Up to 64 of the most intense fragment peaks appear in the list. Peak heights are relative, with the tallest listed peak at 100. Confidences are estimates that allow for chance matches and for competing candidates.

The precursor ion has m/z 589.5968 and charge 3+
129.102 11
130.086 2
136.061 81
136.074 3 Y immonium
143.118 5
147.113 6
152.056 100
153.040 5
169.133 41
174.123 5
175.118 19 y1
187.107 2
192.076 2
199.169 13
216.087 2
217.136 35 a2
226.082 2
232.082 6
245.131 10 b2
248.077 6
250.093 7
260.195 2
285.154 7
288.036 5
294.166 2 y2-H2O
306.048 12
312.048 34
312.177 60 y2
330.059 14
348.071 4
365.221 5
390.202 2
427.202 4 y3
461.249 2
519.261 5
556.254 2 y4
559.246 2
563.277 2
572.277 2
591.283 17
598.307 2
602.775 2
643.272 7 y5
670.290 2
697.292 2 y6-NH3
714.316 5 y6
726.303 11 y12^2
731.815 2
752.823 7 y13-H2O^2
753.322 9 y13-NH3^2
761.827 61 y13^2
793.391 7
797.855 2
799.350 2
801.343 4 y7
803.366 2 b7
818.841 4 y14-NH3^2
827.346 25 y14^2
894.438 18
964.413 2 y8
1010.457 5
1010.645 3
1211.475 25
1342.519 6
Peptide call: LMASERDYSASEDHR (prob. 0.99)
PTMs: none | Theoretical neutral mass: 1765.7690 Da | Precursor error: -0.2 ppm | Matched intensity: 36% | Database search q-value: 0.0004 | Protein match: TonB-dependent outer membrane receptor (CCNA_01034, A0A0H3C8G9) | Residues: 325-339 | Neutral mass: 1765.769 Da | Order not fixed by the main ion series: S4-D7

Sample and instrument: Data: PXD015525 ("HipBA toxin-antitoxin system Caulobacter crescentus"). Organism of origin: Caulobacter vibrioides NA1000. Conditions of this sample: strain: NA1000; material: cells; genotype: wild type; time: exponential phase; medium: PYE; extract: SCX fraction, IMAC phosphopeptide enrichment. For digestion, trypsin was used. Mass spectrometer: Q Exactive. Fragmentation method: HCD.